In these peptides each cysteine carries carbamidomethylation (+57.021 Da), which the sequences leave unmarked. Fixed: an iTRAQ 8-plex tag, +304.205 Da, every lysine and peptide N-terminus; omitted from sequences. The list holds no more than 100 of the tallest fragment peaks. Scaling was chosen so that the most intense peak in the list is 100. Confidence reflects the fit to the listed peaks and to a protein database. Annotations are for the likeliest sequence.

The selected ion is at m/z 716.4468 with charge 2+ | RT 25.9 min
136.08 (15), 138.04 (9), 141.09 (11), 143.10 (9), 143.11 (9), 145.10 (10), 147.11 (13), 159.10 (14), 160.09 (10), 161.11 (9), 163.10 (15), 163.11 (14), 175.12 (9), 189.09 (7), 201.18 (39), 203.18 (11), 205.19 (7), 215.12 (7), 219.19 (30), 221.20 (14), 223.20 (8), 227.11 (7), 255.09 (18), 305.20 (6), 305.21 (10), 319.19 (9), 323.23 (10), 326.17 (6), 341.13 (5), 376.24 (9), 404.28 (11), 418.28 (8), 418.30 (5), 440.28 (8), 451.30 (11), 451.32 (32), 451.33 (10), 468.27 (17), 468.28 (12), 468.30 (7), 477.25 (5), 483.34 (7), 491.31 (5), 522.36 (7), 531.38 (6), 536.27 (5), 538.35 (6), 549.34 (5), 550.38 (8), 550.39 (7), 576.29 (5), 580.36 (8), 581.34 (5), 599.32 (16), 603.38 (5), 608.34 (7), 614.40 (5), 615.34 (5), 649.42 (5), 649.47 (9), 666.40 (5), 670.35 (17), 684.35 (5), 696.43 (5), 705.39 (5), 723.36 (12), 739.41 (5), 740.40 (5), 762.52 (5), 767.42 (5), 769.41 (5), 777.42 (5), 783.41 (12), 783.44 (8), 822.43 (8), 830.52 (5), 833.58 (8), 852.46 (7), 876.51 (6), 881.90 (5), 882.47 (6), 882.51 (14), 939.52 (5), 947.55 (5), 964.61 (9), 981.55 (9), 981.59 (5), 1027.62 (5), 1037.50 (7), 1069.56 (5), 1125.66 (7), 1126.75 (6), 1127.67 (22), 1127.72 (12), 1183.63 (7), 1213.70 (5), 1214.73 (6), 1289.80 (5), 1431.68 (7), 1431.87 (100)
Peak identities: y1 451.32, y2 550.39, y3 649.47, y5 833.58, y6 964.61, b1 468.28, b2 599.32, b3 670.35, b4 783.44, b5 882.51, b6 981.59, a1 440.28, Y immonium 136.08
Rank 1: YMALVVK
Certainty: 0.99
Competing matches: none found
Mods: only the fixed ones; Mass error: +0.7 ppm; Intensity explained: 16%; Backbone bonds with an ion: 6 of 6; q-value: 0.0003; Neutral mass: 1430.879 Da; Stretches of unproven order: none

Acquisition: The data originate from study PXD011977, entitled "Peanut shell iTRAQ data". Species sampled: Arachis hypogaea. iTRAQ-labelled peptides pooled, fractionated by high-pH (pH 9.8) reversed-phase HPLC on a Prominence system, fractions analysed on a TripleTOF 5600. The sample: run type: fraction series; material: shell; extract: high-pH reversed-phase peptide fraction; itraq channels: mixed treatment conditions. Digestion protease: trypsin. These spectra were measured on TripleTOF 5600.